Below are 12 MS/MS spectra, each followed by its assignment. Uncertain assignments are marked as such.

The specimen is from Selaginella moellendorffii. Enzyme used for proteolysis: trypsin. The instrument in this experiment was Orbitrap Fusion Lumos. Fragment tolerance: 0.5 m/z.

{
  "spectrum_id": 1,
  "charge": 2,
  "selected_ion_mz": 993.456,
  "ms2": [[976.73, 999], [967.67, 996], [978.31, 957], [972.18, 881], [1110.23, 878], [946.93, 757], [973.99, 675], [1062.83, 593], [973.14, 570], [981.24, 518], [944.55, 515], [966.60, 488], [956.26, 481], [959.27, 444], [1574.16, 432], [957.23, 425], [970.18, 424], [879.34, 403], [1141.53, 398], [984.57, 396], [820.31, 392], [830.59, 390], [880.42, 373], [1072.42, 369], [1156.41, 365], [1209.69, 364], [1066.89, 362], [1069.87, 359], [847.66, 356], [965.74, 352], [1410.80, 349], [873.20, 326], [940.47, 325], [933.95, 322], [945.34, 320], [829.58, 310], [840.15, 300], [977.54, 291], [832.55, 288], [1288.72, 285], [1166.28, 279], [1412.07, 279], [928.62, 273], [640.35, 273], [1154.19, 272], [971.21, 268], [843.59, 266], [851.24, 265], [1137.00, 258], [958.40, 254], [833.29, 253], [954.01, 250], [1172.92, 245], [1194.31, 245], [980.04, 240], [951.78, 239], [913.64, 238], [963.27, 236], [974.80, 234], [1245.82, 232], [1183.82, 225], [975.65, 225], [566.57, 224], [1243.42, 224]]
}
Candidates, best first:
1. EIGIYNSM[+15.9949]LEDTGAEEAK - 55%
Neutral mass: 1984.897 Da
Peak labels:
984.57  parent-H2O(2+)
1062.83  y10
1209.69  y11
1410.80  y13
1574.16  y14

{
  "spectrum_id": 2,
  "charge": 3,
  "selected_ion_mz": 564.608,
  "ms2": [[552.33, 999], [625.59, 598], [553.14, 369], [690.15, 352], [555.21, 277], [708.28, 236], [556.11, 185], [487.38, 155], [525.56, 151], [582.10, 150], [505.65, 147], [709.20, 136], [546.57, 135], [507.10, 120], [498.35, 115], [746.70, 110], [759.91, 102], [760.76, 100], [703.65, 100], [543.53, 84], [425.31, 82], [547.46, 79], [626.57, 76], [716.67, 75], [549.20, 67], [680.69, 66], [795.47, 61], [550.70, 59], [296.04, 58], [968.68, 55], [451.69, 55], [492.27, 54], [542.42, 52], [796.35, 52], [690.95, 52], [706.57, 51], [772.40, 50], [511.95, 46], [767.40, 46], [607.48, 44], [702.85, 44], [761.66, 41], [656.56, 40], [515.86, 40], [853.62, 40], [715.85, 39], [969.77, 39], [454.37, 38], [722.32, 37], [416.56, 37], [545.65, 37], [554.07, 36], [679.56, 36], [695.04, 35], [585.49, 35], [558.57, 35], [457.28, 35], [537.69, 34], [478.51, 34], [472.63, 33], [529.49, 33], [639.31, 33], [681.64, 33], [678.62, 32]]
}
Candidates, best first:
1. EALESLM[+15.9949]ADQHYLR - 95%
Formula: C72H114N20O25S; Calculated mass: 1690.7985 Da; Explained intensity: 40%; Bonds covered: 8 of 13; Neutral mass: 1690.802 Da
Peak labels:
425.31  b4-H2O
451.69  y7(2+)
498.35  y12(3+)
525.56  y8(2+)
552.33  b10(2+)
582.10  y9(2+)
625.59  y10(2+)
690.15  y11(2+)
702.85  b12(2+)
746.70  y12(2+)

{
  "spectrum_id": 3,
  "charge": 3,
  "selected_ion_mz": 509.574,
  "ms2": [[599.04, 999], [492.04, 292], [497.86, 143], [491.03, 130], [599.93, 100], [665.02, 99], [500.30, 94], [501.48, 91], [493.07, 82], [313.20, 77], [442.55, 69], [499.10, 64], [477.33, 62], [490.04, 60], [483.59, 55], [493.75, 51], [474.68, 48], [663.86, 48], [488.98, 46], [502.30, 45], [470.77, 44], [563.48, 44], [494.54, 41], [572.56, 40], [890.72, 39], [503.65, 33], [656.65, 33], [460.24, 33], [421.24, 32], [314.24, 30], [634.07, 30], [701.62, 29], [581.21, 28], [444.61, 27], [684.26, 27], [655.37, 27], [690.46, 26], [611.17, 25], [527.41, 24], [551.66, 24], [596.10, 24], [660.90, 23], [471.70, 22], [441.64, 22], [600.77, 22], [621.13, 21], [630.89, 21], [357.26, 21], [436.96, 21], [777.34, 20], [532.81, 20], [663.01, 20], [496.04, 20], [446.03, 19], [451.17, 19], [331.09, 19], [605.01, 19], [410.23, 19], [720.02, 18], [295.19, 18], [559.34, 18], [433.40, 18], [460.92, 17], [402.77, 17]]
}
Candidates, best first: unidentified
Neutral mass: 1525.700 Da

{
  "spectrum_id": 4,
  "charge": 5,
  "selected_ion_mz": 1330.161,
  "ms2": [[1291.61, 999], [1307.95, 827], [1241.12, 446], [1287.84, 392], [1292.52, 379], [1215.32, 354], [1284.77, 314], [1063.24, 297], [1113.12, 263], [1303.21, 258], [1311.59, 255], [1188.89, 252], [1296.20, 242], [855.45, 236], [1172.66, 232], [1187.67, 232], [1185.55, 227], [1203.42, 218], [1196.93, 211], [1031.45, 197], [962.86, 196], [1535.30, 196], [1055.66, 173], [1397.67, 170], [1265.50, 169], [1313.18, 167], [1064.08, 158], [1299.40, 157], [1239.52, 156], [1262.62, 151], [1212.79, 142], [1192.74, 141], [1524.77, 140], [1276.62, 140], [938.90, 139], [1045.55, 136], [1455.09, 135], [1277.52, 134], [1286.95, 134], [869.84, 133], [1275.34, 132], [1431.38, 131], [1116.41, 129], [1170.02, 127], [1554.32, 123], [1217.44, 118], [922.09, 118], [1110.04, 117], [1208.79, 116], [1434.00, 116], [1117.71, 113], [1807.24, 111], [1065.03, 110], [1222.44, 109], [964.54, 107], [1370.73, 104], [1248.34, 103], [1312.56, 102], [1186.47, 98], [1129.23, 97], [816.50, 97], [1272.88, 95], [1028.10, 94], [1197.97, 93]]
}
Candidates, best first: unidentified
Neutral mass: 6645.769 Da

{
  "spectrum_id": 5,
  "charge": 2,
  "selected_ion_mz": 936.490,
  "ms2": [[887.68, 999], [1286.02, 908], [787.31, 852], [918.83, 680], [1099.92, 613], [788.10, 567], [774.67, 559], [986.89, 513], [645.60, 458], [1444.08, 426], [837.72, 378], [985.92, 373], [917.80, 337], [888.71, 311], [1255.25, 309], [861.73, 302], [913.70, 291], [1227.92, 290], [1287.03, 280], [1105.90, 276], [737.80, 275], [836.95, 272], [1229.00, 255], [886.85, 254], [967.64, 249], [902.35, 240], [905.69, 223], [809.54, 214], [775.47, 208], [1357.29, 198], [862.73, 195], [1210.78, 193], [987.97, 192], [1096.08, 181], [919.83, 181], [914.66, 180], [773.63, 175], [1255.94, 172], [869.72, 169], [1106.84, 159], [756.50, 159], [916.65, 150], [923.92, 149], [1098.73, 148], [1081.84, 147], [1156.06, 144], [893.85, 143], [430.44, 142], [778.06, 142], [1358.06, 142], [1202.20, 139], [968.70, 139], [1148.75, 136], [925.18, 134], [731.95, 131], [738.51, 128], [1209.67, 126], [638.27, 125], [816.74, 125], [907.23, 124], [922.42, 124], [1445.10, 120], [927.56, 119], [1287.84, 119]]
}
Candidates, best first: none found
Neutral mass: 1870.965 Da

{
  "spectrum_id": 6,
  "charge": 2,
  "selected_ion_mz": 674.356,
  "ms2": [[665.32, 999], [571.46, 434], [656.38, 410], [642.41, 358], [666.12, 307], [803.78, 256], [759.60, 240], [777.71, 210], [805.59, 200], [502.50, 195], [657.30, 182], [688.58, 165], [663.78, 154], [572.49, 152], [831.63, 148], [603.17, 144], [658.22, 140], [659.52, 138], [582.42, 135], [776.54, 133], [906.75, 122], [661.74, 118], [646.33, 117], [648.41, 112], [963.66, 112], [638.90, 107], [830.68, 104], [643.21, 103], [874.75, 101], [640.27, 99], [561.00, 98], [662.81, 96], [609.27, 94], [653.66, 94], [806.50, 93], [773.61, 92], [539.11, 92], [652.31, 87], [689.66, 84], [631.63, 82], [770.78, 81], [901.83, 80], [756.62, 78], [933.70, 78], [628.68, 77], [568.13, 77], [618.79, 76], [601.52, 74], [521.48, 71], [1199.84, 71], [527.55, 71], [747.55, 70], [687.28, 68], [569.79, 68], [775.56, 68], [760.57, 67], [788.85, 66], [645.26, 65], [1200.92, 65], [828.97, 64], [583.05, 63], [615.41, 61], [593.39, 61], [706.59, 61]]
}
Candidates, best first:
1. AISLGTYAPGGNAR - 98%
Formula: C58H94N18O19; Calculated mass: 1346.6943 Da; Explained intensity: 41%; Bonds covered: 8 of 13; Neutral mass: 1346.697 Da
Peak labels:
539.11  y11(2+)
571.46  y6
572.49  y6 M+1
582.42  y12(2+)
642.41  y7
665.32  parent-H2O(2+)
688.58  b7-H2O
689.66  b7-H2O M+1
706.59  b7
759.60  b8-H2O
760.57  b8-H2O M+1
777.71  b8
805.59  y8
806.50  y8 M+1
874.75  b9
906.75  y9
963.66  y10

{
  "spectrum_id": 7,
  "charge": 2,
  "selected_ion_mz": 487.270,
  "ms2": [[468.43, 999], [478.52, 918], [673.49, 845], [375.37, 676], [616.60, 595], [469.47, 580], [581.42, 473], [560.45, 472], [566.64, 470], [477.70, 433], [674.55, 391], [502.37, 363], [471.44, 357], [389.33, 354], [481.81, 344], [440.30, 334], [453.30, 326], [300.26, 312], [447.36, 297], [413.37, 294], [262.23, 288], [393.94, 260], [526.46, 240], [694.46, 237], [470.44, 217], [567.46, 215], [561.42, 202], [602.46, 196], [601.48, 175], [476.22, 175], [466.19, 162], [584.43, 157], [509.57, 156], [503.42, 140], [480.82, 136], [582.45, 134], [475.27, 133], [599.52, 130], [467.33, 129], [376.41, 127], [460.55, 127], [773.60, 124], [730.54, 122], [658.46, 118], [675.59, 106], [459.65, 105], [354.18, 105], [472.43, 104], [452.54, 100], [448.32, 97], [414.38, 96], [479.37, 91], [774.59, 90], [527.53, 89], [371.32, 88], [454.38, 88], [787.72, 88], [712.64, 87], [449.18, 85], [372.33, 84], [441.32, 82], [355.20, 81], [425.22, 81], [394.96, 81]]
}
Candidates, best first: no confident match
Neutral mass: 972.525 Da

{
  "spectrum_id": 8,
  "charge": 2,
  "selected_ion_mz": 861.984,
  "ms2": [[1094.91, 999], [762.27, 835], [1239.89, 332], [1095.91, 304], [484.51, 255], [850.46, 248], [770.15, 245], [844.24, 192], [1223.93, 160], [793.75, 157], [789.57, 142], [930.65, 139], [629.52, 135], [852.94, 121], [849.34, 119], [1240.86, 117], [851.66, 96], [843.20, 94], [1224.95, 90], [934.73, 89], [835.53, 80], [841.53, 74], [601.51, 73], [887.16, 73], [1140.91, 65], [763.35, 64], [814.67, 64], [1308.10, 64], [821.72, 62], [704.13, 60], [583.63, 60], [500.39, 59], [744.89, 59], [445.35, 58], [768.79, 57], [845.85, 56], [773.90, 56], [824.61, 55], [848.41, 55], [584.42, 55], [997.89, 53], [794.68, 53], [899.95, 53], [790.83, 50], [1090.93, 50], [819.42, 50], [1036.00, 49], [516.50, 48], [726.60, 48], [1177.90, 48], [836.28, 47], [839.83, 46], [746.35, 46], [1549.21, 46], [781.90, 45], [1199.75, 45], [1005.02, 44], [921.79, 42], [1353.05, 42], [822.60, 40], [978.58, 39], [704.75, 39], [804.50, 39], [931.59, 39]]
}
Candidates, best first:
1. IAWEEPFGPIVPVIR - 95%
Formula: C84H127N19O20; Calculated mass: 1721.9505 Da; Explained intensity: 49%; Bonds covered: 8 of 14; Protein's organism: Selaginella moellendorffii; Neutral mass: 1721.953 Da
Peak labels:
484.51  y4
500.39  b4
583.63  y5
601.51  a5
629.52  b5
726.60  b6
770.15  y13(2+)
793.75  y7
794.68  y7 M+1
852.94  parent-H2O(2+)
930.65  b8
931.59  b8 M+1
997.89  y9
1094.91  y10
1095.91  y10 M+1
1140.91  b10
1223.93  y11
1224.95  y11 M+1
1239.89  b11
1240.86  b11 M+1
1353.05  y12

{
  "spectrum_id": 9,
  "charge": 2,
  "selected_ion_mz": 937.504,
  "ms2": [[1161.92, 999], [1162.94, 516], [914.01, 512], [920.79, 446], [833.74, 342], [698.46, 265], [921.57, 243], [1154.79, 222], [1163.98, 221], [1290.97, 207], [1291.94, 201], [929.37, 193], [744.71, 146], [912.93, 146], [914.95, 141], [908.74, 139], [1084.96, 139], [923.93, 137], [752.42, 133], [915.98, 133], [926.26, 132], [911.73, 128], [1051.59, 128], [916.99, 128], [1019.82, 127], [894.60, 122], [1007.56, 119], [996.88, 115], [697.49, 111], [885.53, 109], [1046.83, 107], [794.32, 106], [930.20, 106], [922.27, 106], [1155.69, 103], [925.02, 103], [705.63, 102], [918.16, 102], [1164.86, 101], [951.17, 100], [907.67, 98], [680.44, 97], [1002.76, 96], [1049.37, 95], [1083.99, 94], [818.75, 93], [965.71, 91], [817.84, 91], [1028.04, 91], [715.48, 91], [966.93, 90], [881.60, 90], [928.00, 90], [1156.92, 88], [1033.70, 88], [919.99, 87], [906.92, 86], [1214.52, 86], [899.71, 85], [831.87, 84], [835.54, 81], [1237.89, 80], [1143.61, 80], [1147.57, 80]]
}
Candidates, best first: unassigned
Neutral mass: 1872.993 Da

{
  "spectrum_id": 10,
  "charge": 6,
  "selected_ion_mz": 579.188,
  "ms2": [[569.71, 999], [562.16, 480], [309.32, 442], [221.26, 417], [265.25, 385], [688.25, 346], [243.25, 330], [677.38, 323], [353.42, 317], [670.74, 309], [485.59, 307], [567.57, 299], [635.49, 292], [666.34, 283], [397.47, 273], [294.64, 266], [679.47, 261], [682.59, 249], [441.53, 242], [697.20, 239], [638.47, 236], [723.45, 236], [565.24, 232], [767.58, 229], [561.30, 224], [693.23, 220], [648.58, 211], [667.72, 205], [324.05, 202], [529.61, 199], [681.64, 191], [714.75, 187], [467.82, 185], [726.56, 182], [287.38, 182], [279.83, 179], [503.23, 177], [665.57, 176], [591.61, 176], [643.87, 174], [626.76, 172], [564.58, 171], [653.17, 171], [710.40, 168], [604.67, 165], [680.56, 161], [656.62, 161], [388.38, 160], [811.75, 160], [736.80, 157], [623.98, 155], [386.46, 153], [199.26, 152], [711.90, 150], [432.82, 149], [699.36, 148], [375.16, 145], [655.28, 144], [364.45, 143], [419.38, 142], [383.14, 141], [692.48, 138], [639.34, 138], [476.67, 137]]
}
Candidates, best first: not identified
Neutral mass: 3469.084 Da

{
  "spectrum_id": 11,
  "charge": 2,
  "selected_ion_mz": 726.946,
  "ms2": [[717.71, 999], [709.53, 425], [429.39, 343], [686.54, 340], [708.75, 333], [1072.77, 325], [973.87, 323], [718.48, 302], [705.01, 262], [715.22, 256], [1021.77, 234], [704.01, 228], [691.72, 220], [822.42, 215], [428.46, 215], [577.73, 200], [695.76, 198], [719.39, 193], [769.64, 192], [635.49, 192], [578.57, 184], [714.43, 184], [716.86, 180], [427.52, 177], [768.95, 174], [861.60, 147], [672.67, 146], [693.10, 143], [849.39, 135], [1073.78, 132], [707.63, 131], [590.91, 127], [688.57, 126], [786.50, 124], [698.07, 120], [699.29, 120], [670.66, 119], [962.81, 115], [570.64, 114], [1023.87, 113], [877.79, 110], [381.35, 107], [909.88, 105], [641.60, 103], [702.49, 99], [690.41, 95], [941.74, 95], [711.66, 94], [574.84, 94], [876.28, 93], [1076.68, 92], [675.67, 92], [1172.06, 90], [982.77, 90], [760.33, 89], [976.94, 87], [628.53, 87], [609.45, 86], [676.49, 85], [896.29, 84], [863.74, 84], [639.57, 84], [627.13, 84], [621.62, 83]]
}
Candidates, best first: no peptide assigned
Neutral mass: 1451.877 Da

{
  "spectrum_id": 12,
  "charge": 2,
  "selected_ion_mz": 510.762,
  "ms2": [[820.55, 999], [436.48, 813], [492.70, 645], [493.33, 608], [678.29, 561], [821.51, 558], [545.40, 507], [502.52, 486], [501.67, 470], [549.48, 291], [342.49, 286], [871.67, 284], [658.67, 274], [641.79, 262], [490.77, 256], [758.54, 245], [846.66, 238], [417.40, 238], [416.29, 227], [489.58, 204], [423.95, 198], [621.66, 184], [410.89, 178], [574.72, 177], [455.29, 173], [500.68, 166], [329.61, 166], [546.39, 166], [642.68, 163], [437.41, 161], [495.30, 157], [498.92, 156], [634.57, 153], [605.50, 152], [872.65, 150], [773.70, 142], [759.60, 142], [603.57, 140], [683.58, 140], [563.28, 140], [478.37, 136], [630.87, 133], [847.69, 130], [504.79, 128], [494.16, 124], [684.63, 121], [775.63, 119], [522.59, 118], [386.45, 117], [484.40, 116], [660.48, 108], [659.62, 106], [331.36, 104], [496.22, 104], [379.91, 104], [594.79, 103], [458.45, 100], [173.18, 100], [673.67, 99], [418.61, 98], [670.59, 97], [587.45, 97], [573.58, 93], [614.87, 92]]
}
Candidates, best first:
1. SIWAFGPDK - 60%
Neutral mass: 1019.509 Da
Peak labels:
173.18  a2
410.89  y7(2+)
416.29  y4
501.67  parent-H2O(2+)
563.28  y5
605.50  b5
820.55  y7
821.51  y7 M+1